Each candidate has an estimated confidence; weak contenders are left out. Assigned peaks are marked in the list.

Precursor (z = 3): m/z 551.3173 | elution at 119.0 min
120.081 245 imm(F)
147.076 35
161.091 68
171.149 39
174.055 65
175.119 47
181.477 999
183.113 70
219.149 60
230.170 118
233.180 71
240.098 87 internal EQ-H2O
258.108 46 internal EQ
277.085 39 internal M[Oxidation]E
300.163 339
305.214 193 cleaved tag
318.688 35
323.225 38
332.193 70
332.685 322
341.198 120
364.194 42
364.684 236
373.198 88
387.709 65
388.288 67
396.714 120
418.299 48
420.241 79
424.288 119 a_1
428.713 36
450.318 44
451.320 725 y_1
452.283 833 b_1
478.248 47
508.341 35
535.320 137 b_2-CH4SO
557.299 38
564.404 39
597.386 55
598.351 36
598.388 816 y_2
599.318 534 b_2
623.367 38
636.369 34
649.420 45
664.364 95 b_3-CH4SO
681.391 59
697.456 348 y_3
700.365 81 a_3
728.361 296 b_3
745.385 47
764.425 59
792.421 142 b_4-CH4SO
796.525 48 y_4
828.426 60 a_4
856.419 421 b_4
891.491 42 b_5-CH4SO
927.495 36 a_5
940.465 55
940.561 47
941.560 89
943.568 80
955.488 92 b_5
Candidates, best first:
1. [TMTpro]-FM[Oxidation]EQVVFK[TMTpro] (99%)
Modifications: a TMTpro tag on the N-terminus, oxidation on M2 and a TMTpro tag on K8
Calculated monoisotopic mass: 1650.9300 Da
Error: +0.0 ppm
Intensity explained: 57%
Backbone bonds with an ion: 7 of 7
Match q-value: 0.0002
Measured neutral mass: 1650.930 Da

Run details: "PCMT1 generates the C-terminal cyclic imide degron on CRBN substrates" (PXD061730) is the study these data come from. Species listed for the study: Homo sapiens and Mus musculus. The protease used was trypsin. Acquisition: HCD on Orbitrap Eclipse.